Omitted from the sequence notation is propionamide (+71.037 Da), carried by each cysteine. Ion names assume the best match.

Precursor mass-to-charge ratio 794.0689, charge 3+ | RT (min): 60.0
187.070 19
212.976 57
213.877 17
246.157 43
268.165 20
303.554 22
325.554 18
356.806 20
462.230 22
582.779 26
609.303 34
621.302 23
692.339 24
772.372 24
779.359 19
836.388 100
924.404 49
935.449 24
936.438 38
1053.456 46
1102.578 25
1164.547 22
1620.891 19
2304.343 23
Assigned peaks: 268.165 b3+, 621.302 y6+, 692.339 y7+, 779.359 y8+, 836.388 y9+, 1102.578 b13+
Hits: {"GPLPGPAAGLEAASGQGLGSAAAQM[Oxidation]GK": "60%"}

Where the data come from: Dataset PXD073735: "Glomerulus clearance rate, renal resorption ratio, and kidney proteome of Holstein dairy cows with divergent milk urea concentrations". The sample material stems from Bos taurus. Sample conditions: strain: German Holstein; material: kidney cortex and medulla; medium: total mixed ration, 15% crude protein. enzyme=trypsin. The experiment used Q Exactive HF as its mass spectrometer.